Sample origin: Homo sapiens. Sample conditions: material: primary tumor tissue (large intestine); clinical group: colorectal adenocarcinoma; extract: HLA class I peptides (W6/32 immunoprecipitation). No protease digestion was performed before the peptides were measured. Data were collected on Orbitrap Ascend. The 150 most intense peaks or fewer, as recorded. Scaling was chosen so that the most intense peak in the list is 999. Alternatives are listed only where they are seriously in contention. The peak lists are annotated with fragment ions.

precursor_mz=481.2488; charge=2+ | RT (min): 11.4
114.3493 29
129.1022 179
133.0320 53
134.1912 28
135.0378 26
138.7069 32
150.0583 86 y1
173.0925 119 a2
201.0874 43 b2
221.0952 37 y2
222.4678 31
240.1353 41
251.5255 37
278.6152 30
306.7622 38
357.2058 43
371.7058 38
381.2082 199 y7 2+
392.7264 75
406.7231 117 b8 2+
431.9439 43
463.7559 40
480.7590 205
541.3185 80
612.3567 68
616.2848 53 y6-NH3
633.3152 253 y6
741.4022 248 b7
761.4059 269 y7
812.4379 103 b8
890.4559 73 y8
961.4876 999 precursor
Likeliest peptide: AEKNRAAAM
Estimated confidence: 99%
Monoisotopic mass: 960.4811 Da
Mass error: +2.0 ppm
Matched intensity: 70%
Cleavages seen: 5 of 8
Protein's organism: Homo sapiens
Measured neutral mass: 960.483 Da
Order not shown by the fragments: N4-A7